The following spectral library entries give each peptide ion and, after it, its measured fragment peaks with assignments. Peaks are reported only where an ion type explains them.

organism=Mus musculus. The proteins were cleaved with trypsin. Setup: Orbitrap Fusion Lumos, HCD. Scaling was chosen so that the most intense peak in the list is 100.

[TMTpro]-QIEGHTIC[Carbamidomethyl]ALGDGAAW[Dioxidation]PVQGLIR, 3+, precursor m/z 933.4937
110.071 47 immonium H
175.119 29 y1
232.075 10 int(C[Carbamidomethyl]A)
305.215 9 whole tag
433.273 29 b1
435.244 64 b5^2
458.309 15 y4
476.762 91 b6-H2O^2
485.768 100 b6^2
533.304 32 b7-H2O^2
542.309 16 b7^2
546.357 22 b2
586.367 9 y5
613.322 9 b8-H2O^2
613.821 9 b8-H2O^2 M+1
622.325 32 b8^2
622.827 46 b8^2 M+1
657.844 24 b9^2
675.400 41 b3
732.422 61 b4
782.488 55 y7
869.479 19 b5
983.532 53 y8-NH3
1000.561 12 y8
1001.566 12 y8 M+1
1071.598 23 y9
1199.652 47 y11
1200.657 61 y11 M+1
1314.678 12 b9
1315.682 17 b9 M+1
1371.702 36 y13
1372.705 56 y13 M+1
1484.790 13 b11
1485.788 18 b11 M+1
Certainty: good, 90%

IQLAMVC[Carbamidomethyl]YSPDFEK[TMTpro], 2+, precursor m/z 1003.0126
101.071 6 immonium Q
104.053 9 immonium M
136.076 10 immonium Y
157.134 6 int(LA-CO)
185.092 7 int(SP)
185.129 11 int(LA)
203.085 13 int(AM)
214.155 6 a2
225.124 20 b2-NH3
231.117 8 int(MV)
242.150 100 b2
260.107 8 int(VC[Carbamidomethyl])
302.154 10 int(AMV)
305.214 25 whole tag
313.188 32 int(QLA)
316.170 27 int(LAM)
355.235 31 b3
393.124 7 int(C[Carbamidomethyl]YS-H2O)
411.133 10 int(C[Carbamidomethyl]YS)
415.239 9 int(LAMV)
426.272 14 b4
444.227 12 int(QLAM)
451.321 56 y1
580.363 20 y2
727.435 37 y3
842.460 8 y4
921.493 6 y5-H2O
939.511 70 y5
1026.548 29 y6
1189.608 12 y7
1190.604 14 y7 M+1
1349.638 17 y8
Certainty: firm, 99%